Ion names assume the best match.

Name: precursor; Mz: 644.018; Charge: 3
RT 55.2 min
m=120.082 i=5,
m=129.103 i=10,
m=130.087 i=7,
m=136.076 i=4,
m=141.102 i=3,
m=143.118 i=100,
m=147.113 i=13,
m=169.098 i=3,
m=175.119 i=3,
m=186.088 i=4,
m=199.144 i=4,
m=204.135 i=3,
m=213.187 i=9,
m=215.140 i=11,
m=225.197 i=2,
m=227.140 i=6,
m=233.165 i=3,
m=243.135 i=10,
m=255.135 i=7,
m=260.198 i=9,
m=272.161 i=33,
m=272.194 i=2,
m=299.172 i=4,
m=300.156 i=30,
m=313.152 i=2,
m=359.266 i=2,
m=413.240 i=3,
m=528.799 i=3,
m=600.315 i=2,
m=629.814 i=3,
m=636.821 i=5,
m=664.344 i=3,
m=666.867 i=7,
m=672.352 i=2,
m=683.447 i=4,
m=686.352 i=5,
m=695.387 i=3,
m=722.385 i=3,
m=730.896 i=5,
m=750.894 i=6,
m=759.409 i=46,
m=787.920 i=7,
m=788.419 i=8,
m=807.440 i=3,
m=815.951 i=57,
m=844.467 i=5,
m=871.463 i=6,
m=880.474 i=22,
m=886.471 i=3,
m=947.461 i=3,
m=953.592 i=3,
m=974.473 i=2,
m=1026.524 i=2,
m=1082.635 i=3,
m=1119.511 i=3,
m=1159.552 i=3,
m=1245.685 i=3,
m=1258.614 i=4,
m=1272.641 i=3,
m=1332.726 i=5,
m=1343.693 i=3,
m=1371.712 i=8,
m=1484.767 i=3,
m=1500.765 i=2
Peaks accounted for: 129.103 y1-H2O | 130.087 y1-NH3 | 136.076 Y immonium | 143.118 a1 | 147.113 y1 | 186.088 internal-GQ | 215.140 internal-EI-CO | 243.135 internal-EI | 260.198 y2 | 272.161 a2 | 299.172 internal-IGQ | 300.156 b2 | 359.266 y3 | 413.240 b3 | 666.867 y11(2+) | 683.447 y6 | 722.385 y12-NH3(2+) | 730.896 y12(2+) | 750.894 y13-NH3(2+) | 759.409 y13(2+) | 807.440 y14-NH3(2+) | 815.951 y14(2+) | 871.463 y15-H2O(2+) | 880.474 y15(2+) | 953.592 y8 | 1082.635 y9 | 1332.726 y11
Suggested sequence: (+57.02)-IEIGQSYENRPLNVLK 0.80; IE(+57.02)IGQSYENRPLNVLK 0.05; something else 0.15
Source protein: Carboxypeptidase A1 (cpa1, Q4VBJ2) | Protein positions: 146-161 | Species: Danio rerio | Measured neutral mass: 1929.032 Da

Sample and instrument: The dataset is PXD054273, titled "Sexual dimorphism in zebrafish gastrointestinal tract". The sample material stems from Danio rerio. Conditions of this sample: material: gastrointestinal tract. The digesting enzyme was trypsin. Instrument: Q Exactive HF, HCD.